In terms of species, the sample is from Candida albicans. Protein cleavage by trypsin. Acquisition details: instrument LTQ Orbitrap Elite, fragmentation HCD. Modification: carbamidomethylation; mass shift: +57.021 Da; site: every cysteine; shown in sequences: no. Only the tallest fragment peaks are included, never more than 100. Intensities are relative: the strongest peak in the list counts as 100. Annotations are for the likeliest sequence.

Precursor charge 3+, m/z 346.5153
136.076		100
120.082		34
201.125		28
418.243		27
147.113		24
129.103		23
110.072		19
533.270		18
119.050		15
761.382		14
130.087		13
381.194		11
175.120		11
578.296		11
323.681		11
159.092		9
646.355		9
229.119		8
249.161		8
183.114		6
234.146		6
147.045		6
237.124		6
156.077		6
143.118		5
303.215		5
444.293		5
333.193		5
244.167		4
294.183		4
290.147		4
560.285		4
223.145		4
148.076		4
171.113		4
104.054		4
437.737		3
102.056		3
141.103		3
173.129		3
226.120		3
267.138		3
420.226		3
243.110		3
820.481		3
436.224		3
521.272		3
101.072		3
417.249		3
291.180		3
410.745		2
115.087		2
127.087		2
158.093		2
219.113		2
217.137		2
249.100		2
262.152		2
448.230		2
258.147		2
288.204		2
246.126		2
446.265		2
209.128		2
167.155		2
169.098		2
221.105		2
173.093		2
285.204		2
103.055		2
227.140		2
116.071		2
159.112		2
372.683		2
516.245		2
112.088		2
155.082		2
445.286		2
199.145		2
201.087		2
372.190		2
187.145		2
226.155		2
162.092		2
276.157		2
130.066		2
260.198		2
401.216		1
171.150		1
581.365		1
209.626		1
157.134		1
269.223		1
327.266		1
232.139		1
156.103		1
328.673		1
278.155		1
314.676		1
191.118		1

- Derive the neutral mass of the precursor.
  1036.524 Da, from (m/z − 1.00728) × 3.

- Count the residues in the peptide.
  The peptide has 8 residues.

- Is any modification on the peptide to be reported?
  Modifications to report: none.

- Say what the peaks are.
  {"290.15": "y2 +RD", "418.24": "y3 +K", "209.63": "y3 2+", "533.27": "y4 +D", "267.14": "y4 2+", "646.36": "y5 +L", "323.68": "y5 2+", "761.38": "y6 +D", "381.19": "y6 2+", "437.74": "y7 2+ +I", "401.22": "y3-NH3", "516.25": "y4-NH3", "314.68": "y5-H2O 2+", "372.19": "y6-H2O 2+", "372.68": "y6-NH3 2+", "249.16": "a2", "112.09": "Imm-R-NH3", "136.08": "Imm-Y"}

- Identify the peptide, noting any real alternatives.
  YIDLDKRD
Match probability: 0.99